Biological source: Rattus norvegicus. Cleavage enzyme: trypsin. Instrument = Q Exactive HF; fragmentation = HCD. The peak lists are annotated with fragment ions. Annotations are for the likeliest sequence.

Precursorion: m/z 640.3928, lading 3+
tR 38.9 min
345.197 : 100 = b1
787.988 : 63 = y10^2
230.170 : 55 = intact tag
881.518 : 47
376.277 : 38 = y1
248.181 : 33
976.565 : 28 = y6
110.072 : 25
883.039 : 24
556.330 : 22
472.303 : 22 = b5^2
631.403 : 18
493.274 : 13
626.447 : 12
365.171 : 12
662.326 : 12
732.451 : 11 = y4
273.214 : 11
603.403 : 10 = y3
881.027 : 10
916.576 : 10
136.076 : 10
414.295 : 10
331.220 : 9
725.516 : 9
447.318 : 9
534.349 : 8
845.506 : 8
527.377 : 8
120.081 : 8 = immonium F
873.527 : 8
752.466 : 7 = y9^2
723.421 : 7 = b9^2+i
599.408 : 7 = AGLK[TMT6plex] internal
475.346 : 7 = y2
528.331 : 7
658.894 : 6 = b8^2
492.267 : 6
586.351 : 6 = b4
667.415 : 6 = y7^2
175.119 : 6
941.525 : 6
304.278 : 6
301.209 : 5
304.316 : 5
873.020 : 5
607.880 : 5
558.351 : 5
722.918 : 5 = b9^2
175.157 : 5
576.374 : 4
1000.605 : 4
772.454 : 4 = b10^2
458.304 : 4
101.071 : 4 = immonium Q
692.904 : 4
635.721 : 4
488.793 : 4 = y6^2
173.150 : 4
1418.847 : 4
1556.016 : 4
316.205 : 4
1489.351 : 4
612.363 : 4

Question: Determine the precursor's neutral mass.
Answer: 1918.157 Da. Working: subtract the proton mass 1.00728 from the m/z, then multiply by 3.

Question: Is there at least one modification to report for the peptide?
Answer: Yes, specifically a TMT 6/10/11-plex tag on the N-terminus, deamidation on N1, a TMT 6/10/11-plex tag on K5 and a TMT 6/10/11-plex tag on K11.

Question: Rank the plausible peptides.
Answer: [TMT6plex]-N[Deamidated]AGLK[TMT6plex]PFEQVK[TMT6plex] - secure

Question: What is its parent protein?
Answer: Long-chain-fatty-acid--CoA ligase 1 (Acsl1, P18163), residues 645 to 655.

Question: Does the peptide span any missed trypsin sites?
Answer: Zero missed sites.

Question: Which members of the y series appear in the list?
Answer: y1, y2, y3, y4, y6, y7, y9 and y10.